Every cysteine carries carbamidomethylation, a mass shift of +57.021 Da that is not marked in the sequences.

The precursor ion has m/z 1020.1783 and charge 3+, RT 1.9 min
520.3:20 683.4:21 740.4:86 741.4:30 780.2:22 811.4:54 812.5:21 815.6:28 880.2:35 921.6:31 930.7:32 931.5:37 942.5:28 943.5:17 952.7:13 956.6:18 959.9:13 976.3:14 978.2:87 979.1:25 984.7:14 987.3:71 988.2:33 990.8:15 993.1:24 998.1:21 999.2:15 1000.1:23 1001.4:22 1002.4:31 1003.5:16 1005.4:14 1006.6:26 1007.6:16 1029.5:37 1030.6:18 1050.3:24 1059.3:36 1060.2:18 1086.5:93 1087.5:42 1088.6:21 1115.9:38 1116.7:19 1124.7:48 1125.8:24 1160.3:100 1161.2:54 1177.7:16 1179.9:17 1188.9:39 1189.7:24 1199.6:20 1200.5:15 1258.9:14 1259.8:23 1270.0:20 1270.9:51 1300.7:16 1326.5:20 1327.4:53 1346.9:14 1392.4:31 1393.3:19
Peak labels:
520.3	y(4)
683.4	y(5)
740.4	y(6)
741.4	y(6) iso1
780.2	b(16)²⁺
811.4	y(7)
812.5	y(7) iso1
815.6	b(17)²⁺
880.2	b(18)²⁺
921.6	b(19)-H2O²⁺ or y(18)²⁺
930.7	b(19)²⁺
942.5	y(8)
943.5	y(8) iso1
978.2	b(20)-H2O²⁺
987.3	b(20)²⁺
1006.6	b(21)-H2O²⁺
1029.5	y(9)
1030.6	y(9) iso1
1059.3	b(22)²⁺
1086.5	y(10)
1087.5	y(10) iso1
1124.7	b(23)²⁺
1160.3	b(24)²⁺
1188.9	b(25)²⁺
1199.6	y(11)
1200.5	y(11) iso1
1270.0	b(26)²⁺
1300.7	y(12)
1346.9	y(27)²⁺
1392.4	b(28)²⁺
Best candidate: THQPFGLLHGGASAALAETLGSMAGYLMTR, high
Theoretical neutral mass: 3057.5164 Da
Mass error: -1.1 ppm
Bonds covered: 13 of 29
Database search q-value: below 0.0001
Measured neutral mass: 3057.513 Da
Stretches of unproven order: T1-Q3, P4-L16, L27-M28, T29-R30

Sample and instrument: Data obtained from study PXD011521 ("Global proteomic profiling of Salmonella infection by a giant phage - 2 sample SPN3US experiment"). Protein digestion was performed with trypsin. Note that the instrument was LTQ Orbitrap Velos. Fragment m/z values are accurate only to about 0.5.